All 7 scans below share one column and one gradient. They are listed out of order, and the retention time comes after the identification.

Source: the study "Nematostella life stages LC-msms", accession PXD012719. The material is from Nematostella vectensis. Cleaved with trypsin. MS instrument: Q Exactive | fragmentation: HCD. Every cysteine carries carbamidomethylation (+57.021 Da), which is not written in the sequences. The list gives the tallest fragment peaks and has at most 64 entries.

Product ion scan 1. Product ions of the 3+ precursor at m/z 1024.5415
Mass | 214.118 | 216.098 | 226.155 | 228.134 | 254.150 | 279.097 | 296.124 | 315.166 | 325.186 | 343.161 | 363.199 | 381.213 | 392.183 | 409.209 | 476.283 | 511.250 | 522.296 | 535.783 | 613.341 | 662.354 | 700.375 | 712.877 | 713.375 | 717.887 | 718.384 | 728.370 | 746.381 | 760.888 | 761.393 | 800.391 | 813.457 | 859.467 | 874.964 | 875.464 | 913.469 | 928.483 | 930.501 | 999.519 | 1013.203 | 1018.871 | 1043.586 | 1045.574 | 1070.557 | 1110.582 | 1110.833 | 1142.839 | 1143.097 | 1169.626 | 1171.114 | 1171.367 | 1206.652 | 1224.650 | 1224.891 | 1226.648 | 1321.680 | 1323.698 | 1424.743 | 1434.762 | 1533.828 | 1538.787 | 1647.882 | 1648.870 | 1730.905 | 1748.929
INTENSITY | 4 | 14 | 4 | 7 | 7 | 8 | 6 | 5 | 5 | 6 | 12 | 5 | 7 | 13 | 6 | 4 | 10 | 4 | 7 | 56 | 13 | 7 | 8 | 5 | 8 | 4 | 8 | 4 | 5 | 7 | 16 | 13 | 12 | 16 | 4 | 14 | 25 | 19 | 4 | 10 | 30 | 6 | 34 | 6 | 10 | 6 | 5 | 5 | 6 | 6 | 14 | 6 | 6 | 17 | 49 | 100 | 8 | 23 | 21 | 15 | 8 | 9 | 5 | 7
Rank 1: (-17.03)-QSPLISHLALYDIVNTPGVAADLSHISTR
Confidence in the match: near certain, 99%
Fragment ions: y3 +STR at 363.20, y4 +I at 476.28, y5 +H at 613.34, y6 +S at 700.38, y7 +L at 813.46, y8 +D at 928.48, y9 +A at 999.52, y10 +A at 1070.56, y10^2 at 535.78, y11 +V at 1169.63, y12 +G at 1226.65, y13 +P at 1323.70, y13^2 at 662.35, y14 +T at 1424.74, y14^2 at 712.88, y15 +N at 1538.79, b3 +(-17.03)-QSP at 296.12, b4 +L at 409.21, b5 +I at 522.30, b7 +SH at 746.38, b8 +L at 859.47, b9 +A at 930.50, b10 +L at 1043.59, b11 +Y at 1206.65, b12 +D at 1321.68, b13 +I at 1434.76, b13^2 at 717.89, b14 +V at 1533.83, b15 +N at 1647.88, b16 +T at 1748.93, b16^2 at 874.96, y15-H2O^2 at 760.89, y15-NH3^2 at 761.39, b3-NH3 at 279.10, b4-NH3 at 392.18, b7-H2O at 728.37, b9-NH3 at 913.47, b16-H2O at 1730.91, a4 at 381.21, a7 at 718.38, precursor-NH3^3 at 1018.87, int VN at 214.12, int NT at 216.10, int GVA at 228.13, int PGV at 254.15, int VNT at 315.17, int PGVA at 325.19, int PGVAAD at 511.25, y14^2+i at 713.38, b16^2+i at 875.46
Eluted at 138.0 min

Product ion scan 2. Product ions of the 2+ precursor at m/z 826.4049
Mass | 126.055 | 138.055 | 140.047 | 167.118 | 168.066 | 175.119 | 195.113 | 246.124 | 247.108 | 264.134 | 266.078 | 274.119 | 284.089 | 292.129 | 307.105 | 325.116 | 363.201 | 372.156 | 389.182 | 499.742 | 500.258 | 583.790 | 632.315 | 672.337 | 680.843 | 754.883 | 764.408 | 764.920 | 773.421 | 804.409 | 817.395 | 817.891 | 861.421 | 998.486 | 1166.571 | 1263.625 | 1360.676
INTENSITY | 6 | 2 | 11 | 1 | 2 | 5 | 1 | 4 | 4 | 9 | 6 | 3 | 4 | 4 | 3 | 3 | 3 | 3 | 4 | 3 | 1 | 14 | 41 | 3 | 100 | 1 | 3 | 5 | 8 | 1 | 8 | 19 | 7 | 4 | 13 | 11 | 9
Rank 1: QYPPPAHGQIVCER
Confidence in the match: near certain, 99%
Fragment ions: y1 +R at 175.12, y6 at 804.41, y7 +G at 861.42, y8 +H at 998.49, y8^2 at 499.74, y10 +PA at 1166.57, y10^2 at 583.79, y11 +P at 1263.63, y11^2 at 632.32, y12 +P at 1360.68, y12^2 at 680.84, b2 +QY at 292.13, b3 +P at 389.18, b2-H2O at 274.12, b3-NH3 at 372.16, a2 at 264.13, precursor-H2O^2 at 817.40, precursor-NH3^2 at 817.89, int PP-CO at 167.12, int PP at 195.11, int PPPA at 363.20, int PPPAH at 500.26
Eluted at 49.7 min

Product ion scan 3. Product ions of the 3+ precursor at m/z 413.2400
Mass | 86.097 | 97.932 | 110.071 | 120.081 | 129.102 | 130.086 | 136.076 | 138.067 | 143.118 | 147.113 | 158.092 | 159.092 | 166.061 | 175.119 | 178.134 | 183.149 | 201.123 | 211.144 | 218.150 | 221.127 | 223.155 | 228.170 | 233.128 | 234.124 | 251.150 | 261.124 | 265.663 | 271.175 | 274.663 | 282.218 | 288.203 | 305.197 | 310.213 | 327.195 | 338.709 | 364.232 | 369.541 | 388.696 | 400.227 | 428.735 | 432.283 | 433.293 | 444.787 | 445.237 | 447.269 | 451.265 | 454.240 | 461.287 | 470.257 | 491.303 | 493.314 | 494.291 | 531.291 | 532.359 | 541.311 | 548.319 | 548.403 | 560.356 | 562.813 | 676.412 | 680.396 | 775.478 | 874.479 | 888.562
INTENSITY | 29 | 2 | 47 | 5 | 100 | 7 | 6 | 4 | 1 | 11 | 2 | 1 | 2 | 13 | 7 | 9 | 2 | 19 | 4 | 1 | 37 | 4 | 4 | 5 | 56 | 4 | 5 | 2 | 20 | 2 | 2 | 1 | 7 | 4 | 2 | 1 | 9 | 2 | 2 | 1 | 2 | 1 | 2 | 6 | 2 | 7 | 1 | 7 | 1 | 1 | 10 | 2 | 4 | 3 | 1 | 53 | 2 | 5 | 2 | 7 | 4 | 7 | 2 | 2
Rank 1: LHLGHTFTLAK
Confidence in the match: near certain, 99%
Fragment ions: y1 +K at 147.11, y2 +A at 218.15, y4 +TL at 432.28, y6 +TF at 680.40, y8 +GH at 874.48, y9^2 +L at 494.29, y10^2 +H at 562.81, b2 +LH at 251.15, b3 +L at 364.23, b8^2 at 454.24, y1-H2O at 129.10, y1-NH3 at 130.09, y2-NH3 at 201.12, y7-H2O^2 at 400.23, y8-H2O^2 at 428.74, b8-H2O^2 at 445.24, a2 at 223.16, Imm-L/I at 86.10, Imm-H at 110.07, Imm-F at 120.08
Probably mixed in: HLPLVKPYLR (3+, m/z 412.59): y1 at 175.12, y2 at 288.20, y3 at 451.27, b4 at 461.29, y4 at 548.32, b5 at 560.36, y5 at 676.41, y6 at 775.48, y7 at 888.56
Eluted at 54.1 min

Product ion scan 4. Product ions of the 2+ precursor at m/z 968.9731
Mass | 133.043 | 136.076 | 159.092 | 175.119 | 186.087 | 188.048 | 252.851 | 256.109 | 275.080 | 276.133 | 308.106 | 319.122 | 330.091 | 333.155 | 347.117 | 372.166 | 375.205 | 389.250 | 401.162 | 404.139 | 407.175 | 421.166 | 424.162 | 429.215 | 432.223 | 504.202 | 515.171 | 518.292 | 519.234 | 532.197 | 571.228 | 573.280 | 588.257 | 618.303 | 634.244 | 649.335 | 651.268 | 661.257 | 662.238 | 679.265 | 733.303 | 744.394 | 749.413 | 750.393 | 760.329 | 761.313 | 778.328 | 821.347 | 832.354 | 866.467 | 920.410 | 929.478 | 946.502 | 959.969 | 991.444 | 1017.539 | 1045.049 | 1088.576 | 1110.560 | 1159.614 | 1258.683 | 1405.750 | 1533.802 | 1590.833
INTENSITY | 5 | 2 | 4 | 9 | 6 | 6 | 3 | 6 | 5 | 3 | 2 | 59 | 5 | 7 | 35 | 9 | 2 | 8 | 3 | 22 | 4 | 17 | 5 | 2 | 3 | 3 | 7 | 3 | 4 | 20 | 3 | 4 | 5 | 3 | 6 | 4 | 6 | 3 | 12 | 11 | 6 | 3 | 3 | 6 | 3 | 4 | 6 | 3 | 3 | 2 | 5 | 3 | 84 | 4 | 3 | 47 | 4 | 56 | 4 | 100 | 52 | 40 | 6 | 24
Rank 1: CWGQFVAAAPVTMETLR
Confidence in the match: near certain, 99%
Fragment ions: y1 +R at 175.12, y3 +TL at 389.25, y4 +E at 518.29, y5 +M at 649.34, y8 +PVT at 946.50, y9 +A at 1017.54, y10 +A at 1088.58, y11 +A at 1159.61, y12 +V at 1258.68, y13 +F at 1405.75, y14 +Q at 1533.80, y15 +G at 1590.83, b2 +CW at 347.12, b3 +G at 404.14, b4 +Q at 532.20, b5 +F at 679.27, b6 +V at 778.33, b8 +AA at 920.41, b9 +A at 991.44, y8-NH3 at 929.48, b4-NH3 at 515.17, b5-H2O at 661.26, b5-NH3 at 662.24, b6-H2O at 760.33, b6-NH3 at 761.31, a1 at 133.04, a2 at 319.12, a4 at 504.20, a5 at 651.27, precursor-H2O^2 at 959.97, int GQ at 186.09, int QF at 276.13, int GQF at 333.16, int WGQ at 372.17, int QFV at 375.21, int PVTM at 429.22, int GQFV at 432.22, int WGQF at 519.23, Imm-W at 159.09
Eluted at 114.9 min

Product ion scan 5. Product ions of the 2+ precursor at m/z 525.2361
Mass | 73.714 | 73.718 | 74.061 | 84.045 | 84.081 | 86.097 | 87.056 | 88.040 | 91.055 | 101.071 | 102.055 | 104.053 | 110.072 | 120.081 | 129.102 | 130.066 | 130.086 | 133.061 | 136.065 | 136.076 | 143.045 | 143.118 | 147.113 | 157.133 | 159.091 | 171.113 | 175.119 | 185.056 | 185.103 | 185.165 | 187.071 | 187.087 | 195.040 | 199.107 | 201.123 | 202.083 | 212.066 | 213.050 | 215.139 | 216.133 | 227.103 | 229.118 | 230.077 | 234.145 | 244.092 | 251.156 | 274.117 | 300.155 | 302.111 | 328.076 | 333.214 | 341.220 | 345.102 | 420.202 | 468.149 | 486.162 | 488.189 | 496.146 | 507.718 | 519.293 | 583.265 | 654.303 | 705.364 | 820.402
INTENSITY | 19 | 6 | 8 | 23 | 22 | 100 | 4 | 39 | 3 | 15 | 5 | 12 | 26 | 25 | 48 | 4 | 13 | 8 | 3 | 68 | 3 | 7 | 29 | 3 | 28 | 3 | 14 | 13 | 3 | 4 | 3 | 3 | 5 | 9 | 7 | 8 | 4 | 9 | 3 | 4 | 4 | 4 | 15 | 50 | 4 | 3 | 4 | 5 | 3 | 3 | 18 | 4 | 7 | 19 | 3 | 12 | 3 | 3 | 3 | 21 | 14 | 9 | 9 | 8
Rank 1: DNDWWVSK
Confidence in the match: near certain, 99%
Fragment ions: y1 +K at 147.11, y2 +S at 234.15, y3 +V at 333.21, y4 +W at 519.29, y5 +W at 705.36, y6 +D at 820.40, b2 +DN at 230.08, b3 +D at 345.10, y1-H2O at 129.10, y1-NH3 at 130.09, y2-H2O at 216.13, b2-H2O at 212.07, b2-NH3 at 213.05, b3-NH3 at 328.08, a1 at 88.04, a2 at 202.08, Imm-K-NH3 at 84.08, Imm-N at 87.06, Imm-W at 159.09
Probably mixed in: LGEYTIDQAYGGMR (3+, m/z 525.25): b2 at 171.11, y1 at 175.12, b3 at 300.16, y4 at 420.20, y5 at 583.27, y6 at 654.30
Eluted at 83.9 min

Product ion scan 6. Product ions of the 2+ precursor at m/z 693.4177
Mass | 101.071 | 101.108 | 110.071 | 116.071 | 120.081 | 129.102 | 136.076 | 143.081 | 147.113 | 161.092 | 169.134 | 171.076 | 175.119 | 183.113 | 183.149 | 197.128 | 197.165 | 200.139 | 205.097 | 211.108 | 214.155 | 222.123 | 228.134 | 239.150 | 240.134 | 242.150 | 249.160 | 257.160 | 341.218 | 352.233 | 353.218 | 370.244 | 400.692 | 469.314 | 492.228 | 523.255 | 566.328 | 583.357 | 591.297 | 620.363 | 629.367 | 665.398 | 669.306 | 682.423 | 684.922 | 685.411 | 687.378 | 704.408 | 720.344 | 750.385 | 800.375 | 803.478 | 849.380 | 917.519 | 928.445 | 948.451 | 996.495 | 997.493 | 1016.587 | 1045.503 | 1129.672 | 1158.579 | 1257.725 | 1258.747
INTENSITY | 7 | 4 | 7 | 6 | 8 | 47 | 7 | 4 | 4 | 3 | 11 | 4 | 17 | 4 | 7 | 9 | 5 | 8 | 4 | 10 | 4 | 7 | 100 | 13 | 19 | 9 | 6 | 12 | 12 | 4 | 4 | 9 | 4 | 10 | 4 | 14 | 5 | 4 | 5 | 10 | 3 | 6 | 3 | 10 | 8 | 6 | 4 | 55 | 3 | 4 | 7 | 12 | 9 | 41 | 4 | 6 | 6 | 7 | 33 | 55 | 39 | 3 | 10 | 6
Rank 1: KQLVNVPSFVVR
Confidence in the match: near certain, 99%
Fragment ions: y1 +R at 175.12, y6 at 704.41, y7 +V at 803.48, y8 +N at 917.52, y9 +V at 1016.59, y10 +L at 1129.67, y11 +Q at 1257.73, y11^2 at 629.37, b2 +KQ at 257.16, b3 +L at 370.24, b4 +V at 469.31, b5 +N at 583.36, b6 +V at 682.42, y6-NH3 at 687.38, y11-H2O^2 at 620.36, b2-H2O at 239.15, b2-NH3 at 240.13, b3-H2O at 352.23, b3-NH3 at 353.22, b5-NH3 at 566.33, b6-NH3 at 665.40, a1 at 101.11, int VP-CO at 169.13, int VP at 197.13, int QL-CO at 214.16, int QL at 242.15, int QLV at 341.22, Imm-Q at 101.07, Imm-F at 120.08
Eluted at 78.1 min

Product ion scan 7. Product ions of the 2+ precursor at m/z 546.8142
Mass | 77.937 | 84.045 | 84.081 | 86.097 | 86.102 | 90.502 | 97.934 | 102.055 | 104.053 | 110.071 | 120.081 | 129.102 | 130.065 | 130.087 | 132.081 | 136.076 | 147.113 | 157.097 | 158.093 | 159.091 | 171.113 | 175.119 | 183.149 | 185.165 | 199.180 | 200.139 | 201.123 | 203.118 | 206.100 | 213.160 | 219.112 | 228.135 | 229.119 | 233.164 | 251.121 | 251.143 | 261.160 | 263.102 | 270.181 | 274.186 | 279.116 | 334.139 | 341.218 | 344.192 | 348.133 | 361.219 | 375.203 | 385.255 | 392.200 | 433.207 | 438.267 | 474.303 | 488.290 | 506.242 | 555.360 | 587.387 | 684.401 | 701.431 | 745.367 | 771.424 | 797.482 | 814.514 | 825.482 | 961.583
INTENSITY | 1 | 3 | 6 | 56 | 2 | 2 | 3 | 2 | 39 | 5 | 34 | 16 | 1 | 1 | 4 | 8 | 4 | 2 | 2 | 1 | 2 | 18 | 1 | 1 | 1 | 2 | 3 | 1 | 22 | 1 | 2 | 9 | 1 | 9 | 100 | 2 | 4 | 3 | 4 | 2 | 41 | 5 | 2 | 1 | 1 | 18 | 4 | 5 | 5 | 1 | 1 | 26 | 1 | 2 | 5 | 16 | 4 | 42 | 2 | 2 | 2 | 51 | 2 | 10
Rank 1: MFLNLLSVR
Confidence in the match: near certain, 99%
Fragment ions: y1 +R at 175.12, y2 +V at 274.19, y3 +S at 361.22, y4 +L at 474.30, y5 +L at 587.39, y6 +N at 701.43, y7 +L at 814.51, y8 +F at 961.58, b2 +MF at 279.12, b3 +L at 392.20, b4 +N at 506.24, y1-NH3 at 158.09, y3-NH3 at 344.19, y6-NH3 at 684.40, y7-NH3 at 797.48, a2 at 251.12, int LN-CO at 200.14, int LS at 201.12, int LN at 228.14, int FL-CO at 233.16, int FL at 261.16, int LNL at 341.22, int FLN at 375.20, int FLNL at 488.29, Imm-L/I at 86.10, Imm-M at 104.05, Imm-F at 120.08
Eluted at 114.6 min